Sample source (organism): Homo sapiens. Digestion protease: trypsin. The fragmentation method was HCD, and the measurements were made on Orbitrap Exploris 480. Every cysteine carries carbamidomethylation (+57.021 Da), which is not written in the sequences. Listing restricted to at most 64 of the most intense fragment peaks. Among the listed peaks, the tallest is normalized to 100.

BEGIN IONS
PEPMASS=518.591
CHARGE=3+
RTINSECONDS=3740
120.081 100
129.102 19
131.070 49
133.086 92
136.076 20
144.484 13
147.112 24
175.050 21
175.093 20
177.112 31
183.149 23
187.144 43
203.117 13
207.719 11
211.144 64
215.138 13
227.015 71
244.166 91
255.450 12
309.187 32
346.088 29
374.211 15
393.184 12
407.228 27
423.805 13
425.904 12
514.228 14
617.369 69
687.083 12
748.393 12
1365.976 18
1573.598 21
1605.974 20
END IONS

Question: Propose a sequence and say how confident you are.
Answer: TLDDDVFMPLYPK
Posterior probability: 99%

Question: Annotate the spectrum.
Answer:
y1: 147.112
y2: 244.166
y3: 407.228
y5: 617.369
y5^2+: 309.187
y6: 748.393
b2: 215.138
y1-H2O: 129.102
a2: 187.144
internal PL-CO: 183.149
internal PL: 211.144
internal DDD: 346.088
immonium F: 120.081
immonium Y: 136.076

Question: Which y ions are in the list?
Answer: y1, y2, y3, y5 and y6.

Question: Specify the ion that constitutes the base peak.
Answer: The ion immonium F gives the peak at m/z 120.081; it corresponds to the immonium ion of phenylalanine.

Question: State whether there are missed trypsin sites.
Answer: There are none.